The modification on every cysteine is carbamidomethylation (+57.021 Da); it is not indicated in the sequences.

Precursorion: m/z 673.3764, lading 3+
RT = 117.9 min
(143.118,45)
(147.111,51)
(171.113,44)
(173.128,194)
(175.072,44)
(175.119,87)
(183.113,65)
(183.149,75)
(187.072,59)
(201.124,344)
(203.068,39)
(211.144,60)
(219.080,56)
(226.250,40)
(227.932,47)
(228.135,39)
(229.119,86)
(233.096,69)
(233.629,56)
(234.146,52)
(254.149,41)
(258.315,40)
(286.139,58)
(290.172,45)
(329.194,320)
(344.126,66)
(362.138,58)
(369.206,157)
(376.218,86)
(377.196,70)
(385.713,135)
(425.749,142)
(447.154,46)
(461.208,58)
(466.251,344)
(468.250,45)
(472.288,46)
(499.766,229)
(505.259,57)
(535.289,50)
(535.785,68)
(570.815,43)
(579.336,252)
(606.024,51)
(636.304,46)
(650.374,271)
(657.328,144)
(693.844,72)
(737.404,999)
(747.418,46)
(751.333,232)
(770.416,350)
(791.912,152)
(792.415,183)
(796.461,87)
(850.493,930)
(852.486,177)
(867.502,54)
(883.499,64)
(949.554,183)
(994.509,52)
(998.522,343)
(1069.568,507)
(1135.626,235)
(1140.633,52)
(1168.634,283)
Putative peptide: SDARLNLIDAVLSALHGPR
Confidence: very strong
Modifications: none | Cleavages seen: 13 of 18 | From protein: asparaginase (ansA, Q1D1X2) | Position in protein: 121-139 | Measured neutral mass: 2017.107 Da
Interpreted peaks:
| m/z | ion |
|---|---|
| 143.118 | int. AV-CO |
| 171.113 | int. AV |
| 173.128 | int. LS-CO |
| 175.072 | a2 |
| 175.119 | y1 |
| 183.113 | int. LS-H2O |
| 187.072 | int. DA |
| 201.124 | int. LS |
| 203.068 | b2 |
| 228.135 | int. LN |
| 229.119 | int. ID |
| 233.629 | y4++ |
| 286.139 | int. DAV |
| 290.172 | y5++ |
| 329.194 | y3 |
| 369.206 | y7++ |
| 377.196 | b7-NH3++ |
| 385.713 | b7++ |
| 425.749 | y8++ |
| 466.251 | y4 |
| 499.766 | b9++ |
| 535.289 | b10++ |
| 579.336 | y5 |
| 606.024 | y17+++ |
| 650.374 | y6 |
| 657.328 | b6 |
| 737.404 | y7 |
| 770.416 | b7 |
| 850.493 | y8 |
| 883.499 | b8 |
| 949.554 | y9 |
| 998.522 | b9 |
| 1069.568 | b10 |
| 1135.626 | y11 |
| 1140.633 | a11 |
| 1168.634 | b11 |
Likely co-fragmented peptide: MTEVKPGVPHFYLTIEVDMEAASK, charge 4, m/z 673.84; its peaks: y1 147.111, b2 233.096, y2 234.146, b3 362.138, y4 376.218, b4 461.208, y5 505.259, y6 636.304, y7 751.333

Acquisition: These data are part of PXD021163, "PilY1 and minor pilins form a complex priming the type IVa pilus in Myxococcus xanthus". Species: Myxococcus xanthus DK 1622. The sample: strain: DK1622 derivative. The protease here was trypsin. Measured on Q Exactive.